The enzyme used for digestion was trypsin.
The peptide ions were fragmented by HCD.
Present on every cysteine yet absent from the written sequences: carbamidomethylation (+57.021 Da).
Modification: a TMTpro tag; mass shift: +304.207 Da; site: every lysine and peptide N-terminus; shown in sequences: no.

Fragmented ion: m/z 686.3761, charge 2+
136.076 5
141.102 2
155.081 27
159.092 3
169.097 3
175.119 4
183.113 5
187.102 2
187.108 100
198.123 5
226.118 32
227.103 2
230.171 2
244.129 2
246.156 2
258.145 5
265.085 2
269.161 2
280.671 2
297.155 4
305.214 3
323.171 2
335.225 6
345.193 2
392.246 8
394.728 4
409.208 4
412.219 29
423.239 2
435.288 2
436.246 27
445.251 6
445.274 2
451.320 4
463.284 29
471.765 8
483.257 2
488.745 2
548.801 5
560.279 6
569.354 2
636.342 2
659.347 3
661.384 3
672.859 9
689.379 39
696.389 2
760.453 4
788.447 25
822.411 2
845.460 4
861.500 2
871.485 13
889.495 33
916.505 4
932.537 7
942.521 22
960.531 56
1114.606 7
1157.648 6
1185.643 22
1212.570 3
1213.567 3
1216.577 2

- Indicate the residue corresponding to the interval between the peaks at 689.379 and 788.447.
  The separation is 99.068, consistent with valine (V) at residue mass 99.068.

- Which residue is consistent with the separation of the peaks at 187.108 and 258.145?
  A difference of 71.037 is observed; it matches alanine (A), residue mass 71.037.

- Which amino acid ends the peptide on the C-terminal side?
  The residue is alanine (A).

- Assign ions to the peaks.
  187.108 = y(2) +PA | 258.145 = y(3) +A | 412.219 = y(5) +PG | 483.257 = y(6) +A | 392.246 = b(1) +S | 463.284 = b(2) +A | 689.379 = b(4) +PE | 788.447 = b(5) +V | 889.495 = b(6) +T | 960.531 = b(7) +A | 1114.606 = b(9) +PG | 1185.643 = b(10) +A | 169.097 = y(2)-18 | 297.155 = y(4)-18 | 445.274 = b(2)-18 | 871.485 = b(6)-18 | 942.521 = b(7)-18 | 435.288 = a(2) | 661.384 = a(4) | 760.453 = a(5) | 861.500 = a(6) | 932.537 = a(7) | 1157.648 = a(10) | 155.081 = internal PG | 226.118 = internal APG | 227.103 = internal PE | 323.171 = internal PGAP | 305.214 = cleaved tag

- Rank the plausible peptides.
    SAPEVTAPGAPA (prob. 99%)